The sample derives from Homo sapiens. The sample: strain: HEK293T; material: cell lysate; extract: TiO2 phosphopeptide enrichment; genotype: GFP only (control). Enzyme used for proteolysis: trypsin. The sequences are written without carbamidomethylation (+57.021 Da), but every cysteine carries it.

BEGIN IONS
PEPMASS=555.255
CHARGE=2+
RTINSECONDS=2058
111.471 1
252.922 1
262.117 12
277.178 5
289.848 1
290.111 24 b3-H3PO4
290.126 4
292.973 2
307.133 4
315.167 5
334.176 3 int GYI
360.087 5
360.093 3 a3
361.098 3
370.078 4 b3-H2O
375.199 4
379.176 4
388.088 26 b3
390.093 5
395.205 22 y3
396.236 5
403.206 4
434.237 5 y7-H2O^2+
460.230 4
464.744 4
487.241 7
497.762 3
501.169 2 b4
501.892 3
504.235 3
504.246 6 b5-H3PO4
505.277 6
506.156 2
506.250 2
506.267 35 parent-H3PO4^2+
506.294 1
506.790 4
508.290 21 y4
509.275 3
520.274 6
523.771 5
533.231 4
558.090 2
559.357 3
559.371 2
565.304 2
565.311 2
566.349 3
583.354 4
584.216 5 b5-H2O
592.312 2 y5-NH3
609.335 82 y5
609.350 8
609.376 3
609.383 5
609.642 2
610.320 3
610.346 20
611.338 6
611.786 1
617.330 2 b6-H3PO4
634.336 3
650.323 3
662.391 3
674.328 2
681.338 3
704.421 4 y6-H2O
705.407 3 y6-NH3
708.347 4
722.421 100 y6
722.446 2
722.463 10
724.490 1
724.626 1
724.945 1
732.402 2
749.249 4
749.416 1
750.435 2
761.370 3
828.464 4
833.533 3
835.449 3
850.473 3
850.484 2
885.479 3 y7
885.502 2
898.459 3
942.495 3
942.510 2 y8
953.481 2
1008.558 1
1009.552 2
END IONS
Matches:
1) S[Phospho]GYITIGYR - 99%
Calculated mass: 1108.4954 Da | Share of listed intensity explained: 58% | Taxon: Homo sapiens